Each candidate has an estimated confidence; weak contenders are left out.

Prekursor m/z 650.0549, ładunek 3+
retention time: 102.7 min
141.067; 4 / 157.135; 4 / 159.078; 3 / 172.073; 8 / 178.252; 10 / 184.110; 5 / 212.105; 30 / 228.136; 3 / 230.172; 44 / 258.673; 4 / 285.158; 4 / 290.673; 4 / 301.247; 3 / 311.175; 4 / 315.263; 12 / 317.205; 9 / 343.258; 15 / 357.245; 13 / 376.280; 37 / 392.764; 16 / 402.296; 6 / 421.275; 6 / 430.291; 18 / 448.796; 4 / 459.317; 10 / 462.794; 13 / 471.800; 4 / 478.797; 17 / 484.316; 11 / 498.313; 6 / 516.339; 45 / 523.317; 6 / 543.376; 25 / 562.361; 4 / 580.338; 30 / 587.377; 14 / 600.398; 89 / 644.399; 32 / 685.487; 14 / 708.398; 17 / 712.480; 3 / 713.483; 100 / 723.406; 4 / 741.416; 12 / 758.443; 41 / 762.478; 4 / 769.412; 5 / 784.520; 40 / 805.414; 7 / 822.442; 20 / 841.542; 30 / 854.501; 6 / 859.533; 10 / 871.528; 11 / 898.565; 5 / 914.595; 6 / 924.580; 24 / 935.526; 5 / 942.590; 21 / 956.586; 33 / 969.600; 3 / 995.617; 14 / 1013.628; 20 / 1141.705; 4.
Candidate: [TMT6plex]-SILGLAGTAINGAGM[Oxidation]K[TMT6plex], probability 0.99
Modifications: a TMT 6/10/11-plex tag on the N-terminus, oxidation on M15 and a TMT 6/10/11-plex tag on K16
Monoisotopic mass: 1947.1229 Da
Share of listed intensity explained: 74%
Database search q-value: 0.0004
Precursor neutral mass: 1947.143 Da
Labelled peaks: 713.483: b(5) | 600.398: b(4) | 516.339: y(3)-CH4SO | 230.172: intact tag | 758.443: y(6)-CH4SO | 784.520: b(6) | 376.280: y(1) | 644.399: y(5)-CH4SO | 580.338: y(3) | 841.542: b(7) | 543.376: b(3) | 924.580: b(8)-H2O | 942.590: b(8) | 1013.628: b(9) | 822.442: y(6) | 430.291: b(2) | 708.398: y(5) | 685.487: a(5) | 587.377: y(4)-CH4SO | 995.617: b(9)-H2O | 871.528: y(7)-CH4SO | 459.317: y(2)-CH4SO | 317.205: b(1) | 172.073: internal-NG | 805.414: y(6)-NH3 | 402.296: a(2) | 914.595: a(8) | 523.317: y(2) | 935.526: y(7) | 141.067: internal-GT-H2O | 290.673: y(3)++ | 258.673: y(3)-CH4SO++ | 285.158: internal-ING | 159.078: internal-GT | 228.136: internal-IN

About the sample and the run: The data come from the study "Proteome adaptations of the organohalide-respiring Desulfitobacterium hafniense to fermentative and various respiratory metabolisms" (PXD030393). The sample originates from Desulfitobacterium hafniense DCB-2. Sample details: strain: DCB-2; material: cells; extract: OFF-Gel peptide fraction; fraction: 12. Protease used: trypsin. MS instrument: Orbitrap Fusion Lumos | fragmentation: HCD.